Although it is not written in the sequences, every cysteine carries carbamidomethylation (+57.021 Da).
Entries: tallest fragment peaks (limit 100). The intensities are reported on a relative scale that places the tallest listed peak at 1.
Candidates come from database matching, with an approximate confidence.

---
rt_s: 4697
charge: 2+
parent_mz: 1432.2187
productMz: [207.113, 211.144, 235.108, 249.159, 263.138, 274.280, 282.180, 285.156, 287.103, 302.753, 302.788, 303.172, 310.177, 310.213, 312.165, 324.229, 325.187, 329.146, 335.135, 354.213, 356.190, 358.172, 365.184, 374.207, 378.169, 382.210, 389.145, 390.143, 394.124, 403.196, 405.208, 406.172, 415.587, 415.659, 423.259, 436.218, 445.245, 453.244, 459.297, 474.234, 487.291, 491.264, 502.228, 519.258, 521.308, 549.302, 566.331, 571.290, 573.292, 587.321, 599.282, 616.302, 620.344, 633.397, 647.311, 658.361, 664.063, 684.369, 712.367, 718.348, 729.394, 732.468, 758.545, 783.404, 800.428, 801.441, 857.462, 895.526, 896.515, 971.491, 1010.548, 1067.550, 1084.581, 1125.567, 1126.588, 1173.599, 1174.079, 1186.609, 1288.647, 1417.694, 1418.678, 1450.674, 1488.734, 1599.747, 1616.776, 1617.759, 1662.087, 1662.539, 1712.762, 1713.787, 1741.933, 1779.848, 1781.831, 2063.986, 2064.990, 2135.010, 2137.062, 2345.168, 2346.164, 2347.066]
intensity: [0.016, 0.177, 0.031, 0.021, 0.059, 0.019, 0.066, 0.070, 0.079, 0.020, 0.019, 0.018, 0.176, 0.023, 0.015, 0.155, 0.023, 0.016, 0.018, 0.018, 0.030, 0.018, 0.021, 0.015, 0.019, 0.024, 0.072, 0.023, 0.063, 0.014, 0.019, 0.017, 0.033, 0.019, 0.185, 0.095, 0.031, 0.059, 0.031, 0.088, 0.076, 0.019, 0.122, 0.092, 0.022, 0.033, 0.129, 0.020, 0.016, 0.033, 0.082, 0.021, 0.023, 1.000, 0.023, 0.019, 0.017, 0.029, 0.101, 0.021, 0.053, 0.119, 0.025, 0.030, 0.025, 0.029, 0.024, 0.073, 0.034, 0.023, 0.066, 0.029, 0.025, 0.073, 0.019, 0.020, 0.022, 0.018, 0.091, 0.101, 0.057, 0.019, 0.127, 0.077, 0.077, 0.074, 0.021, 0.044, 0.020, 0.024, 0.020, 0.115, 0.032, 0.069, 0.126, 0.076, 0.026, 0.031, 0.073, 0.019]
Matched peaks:
633.40 → y5
423.26 → y3
211.14 → internal PI
310.18 → y2
324.23 → internal PIL
566.33 → internal PIAGNL
1488.73 → y12
2064.99 → y17 M+1
502.23 → b5-NH3
732.47 → y6
1779.85 → y14
1417.69 → y11
712.37 → b7-NH3
519.26 → b5
1288.65 → y10
599.28 → b6-NH3
1599.75 → y13-NH3
1616.78 → y13
2135.01 → y18
487.29 → internal PILY
895.53 → y7
2346.16 → y20 M+1
1125.57 → y9
285.16 → internal LGN
2063.99 → y17
282.18 → internal PIA
1010.55 → y8
394.12 → internal YDD
453.24 → internal PIAGN
263.14 → internal YV
729.39 → b7
235.11 → b2
2345.17 → y20
356.19 → internal ALGN
783.40 → b8-NH3
1067.55 → b11-NH3
800.43 → b8
1084.58 → b11
382.21 → internal LGNP
857.46 → b9
971.49 → b10
310.21 → internal VPI
325.19 → internal NPI
616.30 → b6
405.21 → b4
491.26 → a5
207.11 → a2
329.15 → internal QAE
Putative peptide: YALGNPIAGNLYQAEYDDYVPILYK
Chance of being right: 0.99
Chemical formula: C135H195N29O40
Cleavages seen: 20 of 24
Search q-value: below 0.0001
Taxon: Drosophila melanogaster
Neutral mass: 2862.423 Da
Stretches of unproven order: Y1-A2, L3-G4, P21-I22, Y24-K25

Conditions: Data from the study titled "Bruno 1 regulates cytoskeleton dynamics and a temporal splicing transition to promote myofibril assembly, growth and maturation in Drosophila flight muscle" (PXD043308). The sample comes from Drosophila melanogaster. Sample conditions: material: flight muscle. enzyme=trypsin. Run on Q Exactive HF, fragmented with HCD.